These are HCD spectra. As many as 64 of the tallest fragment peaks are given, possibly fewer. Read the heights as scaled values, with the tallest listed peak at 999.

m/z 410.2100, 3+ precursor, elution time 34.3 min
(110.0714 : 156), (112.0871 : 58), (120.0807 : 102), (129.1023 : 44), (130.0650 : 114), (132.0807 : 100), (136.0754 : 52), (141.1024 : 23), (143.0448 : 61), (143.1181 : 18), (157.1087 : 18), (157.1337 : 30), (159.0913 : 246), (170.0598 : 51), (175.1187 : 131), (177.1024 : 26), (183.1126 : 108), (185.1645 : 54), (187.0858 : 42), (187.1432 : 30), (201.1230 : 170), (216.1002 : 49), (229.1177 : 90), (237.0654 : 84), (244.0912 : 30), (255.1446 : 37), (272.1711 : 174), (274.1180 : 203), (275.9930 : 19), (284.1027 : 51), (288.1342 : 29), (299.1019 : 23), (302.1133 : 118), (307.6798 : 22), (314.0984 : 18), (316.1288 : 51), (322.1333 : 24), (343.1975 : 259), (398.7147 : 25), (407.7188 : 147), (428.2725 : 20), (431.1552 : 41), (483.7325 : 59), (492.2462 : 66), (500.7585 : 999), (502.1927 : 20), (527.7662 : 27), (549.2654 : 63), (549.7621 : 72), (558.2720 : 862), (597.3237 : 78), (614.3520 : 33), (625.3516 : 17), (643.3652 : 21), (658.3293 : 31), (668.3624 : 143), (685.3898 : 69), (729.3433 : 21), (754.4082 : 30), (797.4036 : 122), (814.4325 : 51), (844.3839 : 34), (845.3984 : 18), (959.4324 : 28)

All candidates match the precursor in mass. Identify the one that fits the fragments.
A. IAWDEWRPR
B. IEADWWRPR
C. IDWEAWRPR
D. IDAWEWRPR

Answer: C
How many b and y ions does each candidate match? 7 for A, 7 for B, 12 for C and 9 for D.

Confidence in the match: 90%
Peak annotations:
imm. R-NH3 112.0871
y1-H2O 157.1087
imm. W 159.0913
y1 175.1187
a2 201.1230
b2 229.1177
y2-NH3 255.1446
y2 272.1711
int(DW-CO) 274.1180
int(WE-CO) 288.1342
int(DW) 302.1133
y4++ 307.6798
int(WE) 316.1288
y5++ 343.1975
y6-H2O++ 398.7147
y6++ 407.7188
y3 428.2725
int(DWE) 431.1552
y7-NH3++ 492.2462
y7++ 500.7585
int(DWEA) 502.1927
y8-H2O++ 549.2654
y8-NH3++ 549.7621
y8++ 558.2720
y4-NH3 597.3237
y4 614.3520
y5-NH3 668.3624
y5 685.3898
y6-NH3 797.4036
y6 814.4325